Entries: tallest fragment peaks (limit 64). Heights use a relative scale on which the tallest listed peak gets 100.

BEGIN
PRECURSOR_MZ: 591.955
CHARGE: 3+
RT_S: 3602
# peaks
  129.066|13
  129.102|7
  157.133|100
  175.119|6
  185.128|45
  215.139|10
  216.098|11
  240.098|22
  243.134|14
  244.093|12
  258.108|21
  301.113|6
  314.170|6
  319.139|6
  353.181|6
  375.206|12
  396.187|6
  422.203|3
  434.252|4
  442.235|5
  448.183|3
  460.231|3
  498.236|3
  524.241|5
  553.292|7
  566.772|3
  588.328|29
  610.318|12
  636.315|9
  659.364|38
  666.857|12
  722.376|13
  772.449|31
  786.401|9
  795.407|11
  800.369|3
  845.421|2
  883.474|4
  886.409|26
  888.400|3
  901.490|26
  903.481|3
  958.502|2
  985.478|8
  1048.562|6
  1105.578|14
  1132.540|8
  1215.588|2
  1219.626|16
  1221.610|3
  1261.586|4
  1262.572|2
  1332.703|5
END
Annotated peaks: 175.119 [y1], 434.252 [y3], 636.315 [y5], 886.409 [y7], 985.478 [y8], 1132.540 [y9], 566.772 [y9++], 1261.586 [y10], 244.093 [b2], 301.113 [b3], 800.369 [b14++], 216.098 [a2]
Shortlist:
1) NEGVIEFVSYSDMKR 99%
Mods: none | Chemical formula: C77H120N20O26S | Share of listed intensity explained: 16% | Protein's organism: Mus musculus | Stretches of unproven order: N1-E2, V4-I5, S9-Y10, S11-D12, M13-K14

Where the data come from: This one is from Mus musculus. Conditions of this sample: material: nuclear extract; extract: GFP-trap immunoprecipitate. Enzymatic digestion was performed using trypsin. The measurements used Q Exactive HF-X as the mass spectrometer and HCD for fragmentation.